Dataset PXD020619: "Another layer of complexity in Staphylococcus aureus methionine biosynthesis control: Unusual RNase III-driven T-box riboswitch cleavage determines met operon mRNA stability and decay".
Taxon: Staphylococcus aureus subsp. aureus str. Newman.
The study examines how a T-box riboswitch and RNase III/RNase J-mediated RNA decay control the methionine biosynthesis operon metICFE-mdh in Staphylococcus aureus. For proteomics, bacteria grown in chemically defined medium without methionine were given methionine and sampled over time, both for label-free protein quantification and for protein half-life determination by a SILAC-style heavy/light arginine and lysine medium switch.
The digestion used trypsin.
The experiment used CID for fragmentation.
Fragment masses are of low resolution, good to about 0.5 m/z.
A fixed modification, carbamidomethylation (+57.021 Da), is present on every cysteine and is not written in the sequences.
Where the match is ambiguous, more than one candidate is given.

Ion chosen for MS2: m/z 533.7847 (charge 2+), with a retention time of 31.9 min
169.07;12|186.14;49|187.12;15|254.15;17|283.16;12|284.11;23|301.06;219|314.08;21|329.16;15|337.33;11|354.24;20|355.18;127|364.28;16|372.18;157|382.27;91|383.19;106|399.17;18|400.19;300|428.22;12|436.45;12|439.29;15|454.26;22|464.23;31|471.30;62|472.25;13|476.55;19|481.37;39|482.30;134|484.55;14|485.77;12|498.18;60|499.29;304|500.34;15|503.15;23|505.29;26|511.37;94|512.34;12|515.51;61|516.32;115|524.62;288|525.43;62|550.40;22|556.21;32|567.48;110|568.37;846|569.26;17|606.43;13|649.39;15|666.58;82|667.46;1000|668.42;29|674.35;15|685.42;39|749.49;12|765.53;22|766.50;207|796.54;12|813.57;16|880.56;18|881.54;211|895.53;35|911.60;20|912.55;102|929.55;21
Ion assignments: y3 = 382.27, y4 = 511.37, y5 = 568.37, y6 = 667.46, y7 = 766.50, y8 = 881.54, b2 = 186.14, b3 = 301.06, b4 = 400.19, b5 = 499.29, b6 = 556.21, b7 = 685.42, b9 = 912.55, y5-H2O = 550.40, b3-NH3 = 284.11, b4-NH3 = 383.19, b5-H2O = 481.37, b5-NH3 = 482.30, b9-NH3 = 895.53, a4 = 372.18, a5 = 471.30, parent-H2O^2 = 524.62, b5 13C = 500.34, y4 13C = 512.34, y5 13C = 569.26
Leading candidate: ANDVVGEQVK[Label:13C(6)15N(2)] (0.99)
Mods: a heavy SILAC label on K10
Share of listed intensity explained: 79%
Backbone bonds with an ion: 7 of 9
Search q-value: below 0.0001
Protein match: Triosephosphate isomerase (tpiA, A6QF83)
Location: 141-150
Species: Staphylococcus aureus
Measured neutral mass: 1065.555 Da